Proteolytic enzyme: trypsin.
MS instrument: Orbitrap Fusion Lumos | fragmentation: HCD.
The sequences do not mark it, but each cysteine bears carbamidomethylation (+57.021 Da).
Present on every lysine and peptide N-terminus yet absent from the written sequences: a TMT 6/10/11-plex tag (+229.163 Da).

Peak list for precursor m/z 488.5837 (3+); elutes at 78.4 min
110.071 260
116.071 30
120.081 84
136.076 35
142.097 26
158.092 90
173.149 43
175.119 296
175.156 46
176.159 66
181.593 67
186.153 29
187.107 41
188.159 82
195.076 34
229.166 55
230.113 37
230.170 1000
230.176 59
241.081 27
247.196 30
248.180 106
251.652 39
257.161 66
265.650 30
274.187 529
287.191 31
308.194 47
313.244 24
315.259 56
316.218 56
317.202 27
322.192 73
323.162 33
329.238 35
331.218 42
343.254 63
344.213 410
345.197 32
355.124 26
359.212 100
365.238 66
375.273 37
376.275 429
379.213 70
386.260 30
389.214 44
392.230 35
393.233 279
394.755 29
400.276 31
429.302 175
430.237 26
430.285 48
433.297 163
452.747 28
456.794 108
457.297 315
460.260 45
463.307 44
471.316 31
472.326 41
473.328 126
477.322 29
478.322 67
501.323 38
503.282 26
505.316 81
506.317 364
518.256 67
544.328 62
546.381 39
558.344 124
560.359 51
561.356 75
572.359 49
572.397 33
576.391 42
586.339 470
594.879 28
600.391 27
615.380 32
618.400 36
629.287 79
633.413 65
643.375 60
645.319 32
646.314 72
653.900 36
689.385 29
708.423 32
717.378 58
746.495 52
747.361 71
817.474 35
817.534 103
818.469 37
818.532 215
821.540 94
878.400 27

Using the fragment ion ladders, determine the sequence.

The precursor at m/z 488.5837, charge 3+, has a neutral mass of 1462.729 Da.

y ions in order from the C-terminus, measured from water plus a proton (19.018):
y1 175.119: +156.101 = R
y2 274.187: +99.068 = V
y3 389.214: +115.027 = D
y4 518.256: +129.042 = E
y5 646.314: +128.058 = Q
y6 747.361: +101.047 = T
y7 878.400: +131.039 = M
Mass difference, last y ion to MH+: 585.34 = an unassigned stretch

The b ladder begins at 1.007 (a proton) and is read from the N-terminus:
b1 344.213: +343.206 = N with the terminal +229.16
b2 457.297: +113.084 = L/I
b3 586.339: +129.042 = E
b4 717.378: +131.039 = M

The peptide in the match is NIEMTQEDVR, at 1462.729 Da by calculation. The steps do not tell L from I, so the letters chosen there are not shown by the ladders.

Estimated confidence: very strong
Peak annotations: 175.12: y1, 274.19: y2, 389.21: y3, 518.26: y4, 646.31: y5, 747.36: y6, 878.40: y7, 344.21: b1, 457.30: b2, 586.34: b3, 717.38: b4, 158.09: y1-NH3, 257.16: y2-NH3, 629.29: y5-NH3, 316.22: a1, 429.30: a2, 558.34: a3, 689.39: a4, 230.17: whole tag